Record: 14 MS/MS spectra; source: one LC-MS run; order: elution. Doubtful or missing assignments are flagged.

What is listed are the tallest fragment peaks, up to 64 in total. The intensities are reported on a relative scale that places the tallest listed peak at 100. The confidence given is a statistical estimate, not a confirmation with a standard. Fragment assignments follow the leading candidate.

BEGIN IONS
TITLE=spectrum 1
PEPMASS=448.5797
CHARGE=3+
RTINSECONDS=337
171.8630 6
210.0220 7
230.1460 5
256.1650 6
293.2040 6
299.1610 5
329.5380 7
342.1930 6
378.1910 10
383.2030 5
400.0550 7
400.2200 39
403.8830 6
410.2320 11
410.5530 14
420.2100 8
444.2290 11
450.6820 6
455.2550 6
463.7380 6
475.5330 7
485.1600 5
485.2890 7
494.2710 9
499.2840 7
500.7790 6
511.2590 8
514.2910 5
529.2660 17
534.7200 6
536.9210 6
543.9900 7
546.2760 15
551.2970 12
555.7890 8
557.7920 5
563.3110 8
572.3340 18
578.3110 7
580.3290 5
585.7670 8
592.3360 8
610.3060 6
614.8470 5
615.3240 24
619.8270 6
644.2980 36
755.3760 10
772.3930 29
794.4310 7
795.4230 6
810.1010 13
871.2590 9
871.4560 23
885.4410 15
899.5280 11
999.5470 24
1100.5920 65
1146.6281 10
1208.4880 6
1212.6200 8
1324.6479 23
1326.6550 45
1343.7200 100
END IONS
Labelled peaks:
- prec, 1343.7200
- y9, 1100.5920
- y5, 644.2980
- y6, 772.3930
- y8, 999.5470
- y7, 871.4560
- b5, 572.3340
- y4, 529.2660
- y10+++, 410.2320
- y4-H2O, 511.2590
- b4-H2O, 455.2550
- y3-NH3, 383.2030
- y10++, 614.8470
Possible peptides:
1) DKTKVKDEPQR | 0.99

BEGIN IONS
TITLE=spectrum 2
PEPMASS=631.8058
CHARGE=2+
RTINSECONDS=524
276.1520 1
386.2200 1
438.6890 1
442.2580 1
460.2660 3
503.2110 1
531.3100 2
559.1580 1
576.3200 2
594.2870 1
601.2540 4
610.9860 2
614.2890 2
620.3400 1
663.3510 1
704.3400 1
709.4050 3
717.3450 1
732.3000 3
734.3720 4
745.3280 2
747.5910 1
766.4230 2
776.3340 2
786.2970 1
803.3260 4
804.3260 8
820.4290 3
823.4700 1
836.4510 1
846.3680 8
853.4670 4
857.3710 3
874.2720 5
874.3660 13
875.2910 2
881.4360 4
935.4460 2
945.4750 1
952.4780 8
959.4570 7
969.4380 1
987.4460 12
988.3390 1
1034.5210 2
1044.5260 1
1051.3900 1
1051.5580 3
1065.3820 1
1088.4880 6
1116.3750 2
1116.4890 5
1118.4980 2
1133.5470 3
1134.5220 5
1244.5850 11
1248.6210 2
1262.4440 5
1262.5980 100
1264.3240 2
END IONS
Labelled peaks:
- prec, 1262.5980
- b8, 874.3660
- b9, 987.4460
- a8, 846.3680
- a9, 959.4570
- a10, 1088.4880
- b10, 1116.4890
- b7, 803.3260
- b5, 601.2540
- b6, 732.3000
- y10, 1133.5470
- y4, 460.2660
- y5, 531.3100
- y4-H2O, 442.2580
- y2, 276.1520
- b7-NH3, 786.2970
- b9-H2O, 969.4380
Possible peptides:
1) EAREDMAALEK | 0.98

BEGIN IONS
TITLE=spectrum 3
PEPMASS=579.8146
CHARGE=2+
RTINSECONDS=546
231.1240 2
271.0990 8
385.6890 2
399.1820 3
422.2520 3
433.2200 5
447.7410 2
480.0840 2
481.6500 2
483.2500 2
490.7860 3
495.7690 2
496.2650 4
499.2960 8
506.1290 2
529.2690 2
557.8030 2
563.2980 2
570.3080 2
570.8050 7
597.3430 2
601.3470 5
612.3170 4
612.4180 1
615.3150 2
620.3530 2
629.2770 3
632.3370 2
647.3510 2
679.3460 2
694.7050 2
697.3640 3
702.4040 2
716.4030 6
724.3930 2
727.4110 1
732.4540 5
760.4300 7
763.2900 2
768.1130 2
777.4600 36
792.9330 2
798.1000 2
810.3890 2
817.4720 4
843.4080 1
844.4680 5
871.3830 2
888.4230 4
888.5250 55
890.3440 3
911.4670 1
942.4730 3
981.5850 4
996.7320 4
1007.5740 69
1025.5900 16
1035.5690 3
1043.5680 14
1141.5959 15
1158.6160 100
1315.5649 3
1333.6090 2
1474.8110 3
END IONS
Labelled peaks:
- prec, 1158.6160
- b8-H2O, 1007.5740
- b7, 888.5250
- b8, 1025.5900
- y2, 271.0990
- b6, 760.4300
- prec-H2O++, 570.8050
- b3, 433.2200
- b5, 647.3510
- b4-NH3, 529.2690
Possible peptides:
1) FERLTLKHD | 0.75
2) none of these | 0.25

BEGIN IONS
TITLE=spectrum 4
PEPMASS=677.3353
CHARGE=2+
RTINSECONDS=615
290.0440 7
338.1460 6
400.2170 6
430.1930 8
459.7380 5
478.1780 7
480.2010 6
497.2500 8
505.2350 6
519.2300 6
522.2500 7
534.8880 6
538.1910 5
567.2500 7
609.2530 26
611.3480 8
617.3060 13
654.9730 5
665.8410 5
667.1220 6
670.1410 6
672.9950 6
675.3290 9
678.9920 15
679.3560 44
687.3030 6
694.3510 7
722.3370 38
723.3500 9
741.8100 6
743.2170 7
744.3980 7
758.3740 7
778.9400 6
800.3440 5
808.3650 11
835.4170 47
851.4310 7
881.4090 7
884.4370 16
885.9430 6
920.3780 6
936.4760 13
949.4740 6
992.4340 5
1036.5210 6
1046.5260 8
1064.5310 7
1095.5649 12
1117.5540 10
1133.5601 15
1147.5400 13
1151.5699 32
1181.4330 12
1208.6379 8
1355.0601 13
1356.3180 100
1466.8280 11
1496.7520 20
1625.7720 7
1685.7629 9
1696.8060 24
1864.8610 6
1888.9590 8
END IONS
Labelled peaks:
- b8, 835.4170
- b7, 722.3370
- b11, 1151.5699
- b6, 609.2530
- b11-H2O, 1133.5601
- b9, 936.4760
- b10-H2O, 1046.5260
- b10, 1064.5310
- y5, 519.2300
- b9-H2O++, 459.7380
Possible peptides:
1) VDHGAEIITQSPS | 0.95

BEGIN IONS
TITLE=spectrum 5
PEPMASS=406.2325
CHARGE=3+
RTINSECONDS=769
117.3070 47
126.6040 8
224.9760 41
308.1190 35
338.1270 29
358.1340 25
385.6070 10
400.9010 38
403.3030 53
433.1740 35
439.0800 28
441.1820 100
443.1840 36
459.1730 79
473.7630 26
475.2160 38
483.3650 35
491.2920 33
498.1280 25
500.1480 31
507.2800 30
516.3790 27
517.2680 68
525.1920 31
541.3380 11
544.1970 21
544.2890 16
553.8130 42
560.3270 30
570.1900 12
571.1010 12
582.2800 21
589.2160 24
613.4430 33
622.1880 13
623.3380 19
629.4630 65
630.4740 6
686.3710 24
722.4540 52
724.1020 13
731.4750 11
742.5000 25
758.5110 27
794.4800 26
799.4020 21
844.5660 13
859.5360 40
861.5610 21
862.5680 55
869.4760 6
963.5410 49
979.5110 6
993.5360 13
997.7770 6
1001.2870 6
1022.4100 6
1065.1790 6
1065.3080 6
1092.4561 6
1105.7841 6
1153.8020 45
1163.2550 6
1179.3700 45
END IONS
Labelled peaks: -
Possible peptides: none found

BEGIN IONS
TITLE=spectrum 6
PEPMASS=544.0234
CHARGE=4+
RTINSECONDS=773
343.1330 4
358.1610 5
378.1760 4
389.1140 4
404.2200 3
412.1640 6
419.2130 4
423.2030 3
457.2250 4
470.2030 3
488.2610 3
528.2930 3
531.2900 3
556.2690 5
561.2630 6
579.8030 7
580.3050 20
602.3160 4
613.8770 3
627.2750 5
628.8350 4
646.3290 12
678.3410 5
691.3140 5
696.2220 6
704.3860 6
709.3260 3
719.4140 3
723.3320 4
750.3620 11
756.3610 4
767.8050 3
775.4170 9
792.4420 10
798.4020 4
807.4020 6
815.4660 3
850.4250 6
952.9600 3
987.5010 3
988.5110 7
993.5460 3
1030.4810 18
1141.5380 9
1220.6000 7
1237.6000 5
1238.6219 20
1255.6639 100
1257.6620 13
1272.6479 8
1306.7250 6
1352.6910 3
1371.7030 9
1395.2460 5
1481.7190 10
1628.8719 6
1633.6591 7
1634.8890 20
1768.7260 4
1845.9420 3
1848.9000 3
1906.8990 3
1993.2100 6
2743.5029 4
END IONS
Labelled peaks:
- b11, 1255.6639
- b11-NH3, 1238.6219
- y18++, 1030.4810
- b13++, 750.3620
- b13-H2O, 1481.7190
- b10++, 579.8030
- b6-NH3, 691.3140
- internal-RYH, 457.2250
- b7++, 423.2030
Possible peptides:
1) ISGMRYHLLSPEDREELAG | 0.90

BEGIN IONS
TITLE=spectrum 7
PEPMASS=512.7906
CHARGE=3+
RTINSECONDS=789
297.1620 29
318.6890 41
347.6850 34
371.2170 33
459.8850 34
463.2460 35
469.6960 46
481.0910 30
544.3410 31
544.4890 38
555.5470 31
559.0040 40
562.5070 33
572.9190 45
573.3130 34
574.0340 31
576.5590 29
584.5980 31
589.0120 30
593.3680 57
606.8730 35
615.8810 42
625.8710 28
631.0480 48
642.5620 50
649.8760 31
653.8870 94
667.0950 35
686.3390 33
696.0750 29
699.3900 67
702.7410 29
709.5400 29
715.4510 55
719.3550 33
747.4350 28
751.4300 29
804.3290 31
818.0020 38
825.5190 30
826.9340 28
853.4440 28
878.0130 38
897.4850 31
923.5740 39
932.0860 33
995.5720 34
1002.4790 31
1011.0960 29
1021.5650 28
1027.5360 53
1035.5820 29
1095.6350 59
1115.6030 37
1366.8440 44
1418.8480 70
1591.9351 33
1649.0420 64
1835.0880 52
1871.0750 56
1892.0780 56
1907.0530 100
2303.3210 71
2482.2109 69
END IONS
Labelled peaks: -
Possible peptides: no reliable match

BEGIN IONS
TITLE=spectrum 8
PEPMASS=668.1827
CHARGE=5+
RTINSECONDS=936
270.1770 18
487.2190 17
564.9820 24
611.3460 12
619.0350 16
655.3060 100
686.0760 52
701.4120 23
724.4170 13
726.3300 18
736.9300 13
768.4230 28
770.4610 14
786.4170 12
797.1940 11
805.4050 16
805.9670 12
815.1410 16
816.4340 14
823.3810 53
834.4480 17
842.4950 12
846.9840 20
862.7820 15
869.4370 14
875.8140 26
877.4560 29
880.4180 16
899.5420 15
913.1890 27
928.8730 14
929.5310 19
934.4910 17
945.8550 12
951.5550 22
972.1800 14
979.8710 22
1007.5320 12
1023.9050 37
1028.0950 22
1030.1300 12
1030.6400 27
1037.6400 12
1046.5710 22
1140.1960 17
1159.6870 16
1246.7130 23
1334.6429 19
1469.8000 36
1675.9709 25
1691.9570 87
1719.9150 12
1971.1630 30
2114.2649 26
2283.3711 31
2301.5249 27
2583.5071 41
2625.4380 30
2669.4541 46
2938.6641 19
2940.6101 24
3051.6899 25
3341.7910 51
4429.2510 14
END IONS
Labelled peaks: -
Possible peptides: no reliable match

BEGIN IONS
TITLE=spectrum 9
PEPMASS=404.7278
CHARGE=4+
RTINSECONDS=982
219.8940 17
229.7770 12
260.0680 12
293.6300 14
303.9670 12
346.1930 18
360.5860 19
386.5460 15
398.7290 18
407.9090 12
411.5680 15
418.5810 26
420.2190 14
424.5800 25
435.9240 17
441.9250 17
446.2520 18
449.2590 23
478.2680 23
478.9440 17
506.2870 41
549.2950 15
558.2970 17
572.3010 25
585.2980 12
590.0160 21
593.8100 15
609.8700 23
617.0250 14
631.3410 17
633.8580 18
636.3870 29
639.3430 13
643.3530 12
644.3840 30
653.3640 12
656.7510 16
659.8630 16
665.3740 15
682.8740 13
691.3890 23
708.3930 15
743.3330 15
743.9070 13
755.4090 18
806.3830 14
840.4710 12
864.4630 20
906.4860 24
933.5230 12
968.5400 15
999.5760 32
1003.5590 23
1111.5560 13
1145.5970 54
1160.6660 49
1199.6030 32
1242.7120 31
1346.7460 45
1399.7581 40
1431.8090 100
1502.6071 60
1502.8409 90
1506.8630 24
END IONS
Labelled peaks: -
Possible peptides: none found

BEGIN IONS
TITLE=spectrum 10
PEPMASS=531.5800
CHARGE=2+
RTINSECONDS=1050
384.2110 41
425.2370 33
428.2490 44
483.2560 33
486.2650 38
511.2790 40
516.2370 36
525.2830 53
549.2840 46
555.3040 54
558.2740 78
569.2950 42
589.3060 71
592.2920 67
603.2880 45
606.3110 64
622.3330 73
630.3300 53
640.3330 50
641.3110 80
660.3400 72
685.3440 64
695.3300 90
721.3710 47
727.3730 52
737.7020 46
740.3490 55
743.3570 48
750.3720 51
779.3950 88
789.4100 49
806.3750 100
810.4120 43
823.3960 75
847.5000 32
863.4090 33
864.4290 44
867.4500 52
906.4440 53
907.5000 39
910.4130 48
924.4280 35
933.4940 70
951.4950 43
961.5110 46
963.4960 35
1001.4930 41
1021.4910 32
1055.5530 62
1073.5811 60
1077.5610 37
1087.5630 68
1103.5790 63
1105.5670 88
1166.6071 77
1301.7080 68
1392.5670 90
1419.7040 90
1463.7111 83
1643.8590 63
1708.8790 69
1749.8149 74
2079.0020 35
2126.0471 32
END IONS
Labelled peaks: -
Possible peptides: unknown

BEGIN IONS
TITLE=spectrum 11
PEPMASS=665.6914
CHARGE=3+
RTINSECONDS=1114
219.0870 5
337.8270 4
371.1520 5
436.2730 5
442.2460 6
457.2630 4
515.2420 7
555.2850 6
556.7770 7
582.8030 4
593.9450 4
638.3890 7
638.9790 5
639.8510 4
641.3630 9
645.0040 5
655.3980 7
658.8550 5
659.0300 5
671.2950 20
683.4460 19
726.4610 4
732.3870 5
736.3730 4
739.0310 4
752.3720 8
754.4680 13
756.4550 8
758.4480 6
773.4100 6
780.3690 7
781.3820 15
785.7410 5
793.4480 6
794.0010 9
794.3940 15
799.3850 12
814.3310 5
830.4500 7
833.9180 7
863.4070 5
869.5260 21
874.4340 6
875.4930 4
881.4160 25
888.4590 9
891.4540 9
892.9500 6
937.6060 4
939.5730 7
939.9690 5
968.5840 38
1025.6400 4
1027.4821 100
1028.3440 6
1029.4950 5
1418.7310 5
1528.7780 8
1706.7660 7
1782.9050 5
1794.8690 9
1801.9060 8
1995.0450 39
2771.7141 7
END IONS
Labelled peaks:
- y8, 1027.4821
- b8, 968.5840
- b7, 869.5260
- y5, 671.2950
- b6, 683.4460
- y6-H2O, 781.3820
- y6, 799.3850
- internal-PMKPYY, 780.3690
Possible peptides:
1) TLIQKVWVPMKPYYTQ | 0.90

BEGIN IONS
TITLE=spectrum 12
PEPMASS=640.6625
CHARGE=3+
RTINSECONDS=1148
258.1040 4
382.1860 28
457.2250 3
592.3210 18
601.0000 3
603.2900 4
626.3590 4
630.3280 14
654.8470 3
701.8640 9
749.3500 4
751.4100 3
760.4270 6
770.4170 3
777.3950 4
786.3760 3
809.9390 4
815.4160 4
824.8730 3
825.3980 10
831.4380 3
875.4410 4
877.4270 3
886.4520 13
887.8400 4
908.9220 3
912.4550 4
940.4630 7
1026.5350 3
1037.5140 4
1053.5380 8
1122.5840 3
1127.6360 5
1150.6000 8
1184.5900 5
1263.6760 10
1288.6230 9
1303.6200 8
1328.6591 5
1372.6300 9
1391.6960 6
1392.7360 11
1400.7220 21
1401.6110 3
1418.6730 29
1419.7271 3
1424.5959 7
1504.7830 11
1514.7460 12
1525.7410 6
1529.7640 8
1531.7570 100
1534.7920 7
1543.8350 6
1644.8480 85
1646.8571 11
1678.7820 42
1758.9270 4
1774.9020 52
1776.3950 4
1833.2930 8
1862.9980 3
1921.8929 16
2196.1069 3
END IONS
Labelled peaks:
- b13, 1531.7570
- b14, 1644.8480
- b12, 1418.6730
- b3, 382.1860
- b5, 592.3210
- y15-NH3++, 886.4520
- b13-NH3, 1514.7460
- b7, 760.4270
- y11, 1328.6591
- y2-H2O, 258.1040
- b8, 875.4410
- internal-WRN, 457.2250
Possible peptides:
1) MIHPIPADSWRNLIEQ | 0.80
2) none of these | 0.20

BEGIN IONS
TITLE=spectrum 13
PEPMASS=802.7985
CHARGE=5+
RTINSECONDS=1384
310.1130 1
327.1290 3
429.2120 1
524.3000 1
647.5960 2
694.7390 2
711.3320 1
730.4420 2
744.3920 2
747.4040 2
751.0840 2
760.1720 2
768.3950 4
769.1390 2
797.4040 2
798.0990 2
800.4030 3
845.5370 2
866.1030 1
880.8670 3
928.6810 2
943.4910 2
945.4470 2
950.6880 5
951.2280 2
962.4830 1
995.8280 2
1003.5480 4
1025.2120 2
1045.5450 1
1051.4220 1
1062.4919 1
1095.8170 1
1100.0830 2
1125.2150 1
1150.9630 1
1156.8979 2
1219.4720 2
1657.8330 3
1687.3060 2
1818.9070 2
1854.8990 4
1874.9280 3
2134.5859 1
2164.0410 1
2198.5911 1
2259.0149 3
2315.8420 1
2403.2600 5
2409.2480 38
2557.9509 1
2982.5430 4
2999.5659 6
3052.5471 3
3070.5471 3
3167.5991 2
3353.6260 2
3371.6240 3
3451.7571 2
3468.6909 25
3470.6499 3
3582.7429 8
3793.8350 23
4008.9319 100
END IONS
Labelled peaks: -
Possible peptides: no peptide assigned

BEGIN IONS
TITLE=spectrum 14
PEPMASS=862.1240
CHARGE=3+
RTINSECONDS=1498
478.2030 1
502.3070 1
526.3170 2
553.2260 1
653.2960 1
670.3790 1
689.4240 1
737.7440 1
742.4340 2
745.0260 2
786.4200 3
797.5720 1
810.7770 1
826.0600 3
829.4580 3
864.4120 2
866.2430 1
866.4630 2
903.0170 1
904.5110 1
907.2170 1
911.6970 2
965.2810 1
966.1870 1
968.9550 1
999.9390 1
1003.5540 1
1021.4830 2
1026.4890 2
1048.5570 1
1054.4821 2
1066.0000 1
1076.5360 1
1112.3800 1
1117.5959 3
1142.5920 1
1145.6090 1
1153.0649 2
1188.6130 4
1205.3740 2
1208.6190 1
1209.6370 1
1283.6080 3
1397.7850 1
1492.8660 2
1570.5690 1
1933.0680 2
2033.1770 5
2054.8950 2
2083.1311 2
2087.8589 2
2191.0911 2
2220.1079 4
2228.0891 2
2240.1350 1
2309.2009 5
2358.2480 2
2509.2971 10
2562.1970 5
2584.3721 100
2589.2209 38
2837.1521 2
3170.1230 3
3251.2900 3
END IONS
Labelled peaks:
- prec, 2584.3721
- b22, 2509.2971
- b11, 1188.6130
- b15++, 829.4580
- b10, 1117.5959
- b17, 1933.0680
- y5, 553.2260
- b6, 670.3790
- b16++, 903.0170
- b9, 1003.5540
Possible peptides:
1) LDLRTAAYVNAIEKVFKVYNEAG | 0.90

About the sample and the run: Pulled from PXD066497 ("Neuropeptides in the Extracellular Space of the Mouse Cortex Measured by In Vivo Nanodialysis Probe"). Sample: Mus musculus. Dialysate: collected in capillaries, C18 ZipTip cleanup. Tissue: three-step extraction (water, acidified acetone, 0.25% formic acid). nanoElute C18 column (75 µm x 150 mm), 0.1% formic acid/acetonitrile gradient, timsTOF Pro, DDA-PASEF or PRM-PASEF. No protease step here; the peptides were measured undigested. Instrument used: timsTOF Pro.